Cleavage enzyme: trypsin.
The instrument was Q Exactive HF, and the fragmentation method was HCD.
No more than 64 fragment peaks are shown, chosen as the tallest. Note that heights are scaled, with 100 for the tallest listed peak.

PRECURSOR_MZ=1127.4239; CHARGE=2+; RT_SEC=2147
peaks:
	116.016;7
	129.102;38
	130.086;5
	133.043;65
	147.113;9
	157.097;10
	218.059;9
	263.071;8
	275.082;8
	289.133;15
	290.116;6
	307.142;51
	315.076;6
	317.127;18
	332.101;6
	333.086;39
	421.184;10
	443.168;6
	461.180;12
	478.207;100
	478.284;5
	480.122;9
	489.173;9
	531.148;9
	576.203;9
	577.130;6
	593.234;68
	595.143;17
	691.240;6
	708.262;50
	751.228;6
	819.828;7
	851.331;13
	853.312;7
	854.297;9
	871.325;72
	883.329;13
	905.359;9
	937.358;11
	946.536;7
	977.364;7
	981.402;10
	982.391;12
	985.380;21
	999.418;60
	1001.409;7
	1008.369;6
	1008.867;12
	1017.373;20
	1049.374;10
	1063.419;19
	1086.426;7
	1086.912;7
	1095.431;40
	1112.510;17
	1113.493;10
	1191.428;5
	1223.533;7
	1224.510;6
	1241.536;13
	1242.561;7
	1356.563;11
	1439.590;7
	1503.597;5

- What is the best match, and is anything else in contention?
  GVC[Carbamidomethyl]GDM[Oxidation]DM[Oxidation]DEIKYDDGNC[Carbamidomethyl]K (confidence 99%)

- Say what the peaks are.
  129.10 a2, 130.09 y1-NH3, 133.04 C(cam) immonium, 147.11 y1, 157.10 b2, 218.06 internal C[Carbamidomethyl]G, 263.07 internal DM[Oxidation], 275.08 internal NC[Carbamidomethyl], 289.13 a3, 290.12 y2-NH3, 307.14 y2, 317.13 b3, 332.10 internal GNC[Carbamidomethyl], 333.09 internal C[Carbamidomethyl]GD, 421.18 y3, 461.18 y4-NH3, 478.21 y4, 480.12 internal C[Carbamidomethyl]GDM[Oxidation], 489.17 b5, 576.20 y5-NH3, 593.23 y5, 691.24 y6-NH3, 708.26 y6, 751.23 b7, 853.31 y7-H2O, 854.30 y7-NH3, 871.33 y7, 883.33 y14(2+), 981.40 y8-H2O, 982.39 y8-NH3, 999.42 y8, 1017.37 y17-CH4SO(2+), 1049.37 y17(2+), 1112.51 y9, 1191.43 b11-CH4SO, 1223.53 y10-H2O, 1224.51 y10-NH3, 1241.54 y10, 1356.56 y11, 1503.60 y12

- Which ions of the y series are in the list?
  y1, y2, y3, y4, y5, y6, y7, y8, y9, y10, y11, y12, y14 and y17.

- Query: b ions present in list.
  b2, b3, b5 and b7.

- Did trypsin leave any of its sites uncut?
  1, C-terminal to K12.

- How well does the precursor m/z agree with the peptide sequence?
  Calculated m/z 1127.4238 implies an error of +0.1 ppm.